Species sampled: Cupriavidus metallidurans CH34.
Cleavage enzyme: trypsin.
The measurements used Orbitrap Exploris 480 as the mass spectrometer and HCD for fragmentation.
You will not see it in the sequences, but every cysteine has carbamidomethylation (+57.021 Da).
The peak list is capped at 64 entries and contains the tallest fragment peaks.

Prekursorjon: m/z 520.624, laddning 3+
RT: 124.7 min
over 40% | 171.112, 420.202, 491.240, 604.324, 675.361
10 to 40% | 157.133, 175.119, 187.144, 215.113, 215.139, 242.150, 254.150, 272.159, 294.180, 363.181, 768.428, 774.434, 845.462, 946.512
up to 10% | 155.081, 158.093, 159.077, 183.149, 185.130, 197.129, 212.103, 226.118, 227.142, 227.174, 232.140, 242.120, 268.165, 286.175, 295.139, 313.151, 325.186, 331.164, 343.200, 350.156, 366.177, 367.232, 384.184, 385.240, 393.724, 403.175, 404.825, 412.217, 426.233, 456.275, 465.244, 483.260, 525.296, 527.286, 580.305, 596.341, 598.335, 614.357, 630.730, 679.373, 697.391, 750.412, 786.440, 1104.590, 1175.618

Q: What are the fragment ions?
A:
491.240,y5
420.202,y4
675.361,y7
604.324,y6
171.112,b2
272.159,b3
774.434,y8
187.144,IT-CO internal
254.150,b3-H2O
215.139,IT internal
175.119,y1
768.428,b9-H2O
845.462,y9
157.133,LA-CO internal
363.181,y3
215.113,y2-NH3
242.150,AVA internal
946.512,y10
367.232,b4-H2O
286.175,TLA internal
158.093,y1-NH3
185.130,LA internal
403.175,y4-NH3
197.129,IT-H2O internal
232.140,y2
697.391,b8-H2O
1175.618,y13
1104.590,y12
343.200,LASA internal
385.240,b4
614.357,b7
465.244,y10-NH3 2+
596.341,b7-H2O
159.077,AS internal
268.165,TLA-H2O internal
786.440,b9

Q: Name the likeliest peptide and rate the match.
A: GITLASATAVALAGMGR - confident

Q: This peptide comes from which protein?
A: Orotate phosphoribosyltransferase (pyrE, Q1LS40), residues 80 to 96.

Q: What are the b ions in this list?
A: b2, b3, b4, b7 and b9.

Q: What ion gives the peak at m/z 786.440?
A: m/z 786.440 is assigned as b9, that is, the first 9 residues (GITLASATA), charge 1+.

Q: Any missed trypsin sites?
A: No, none.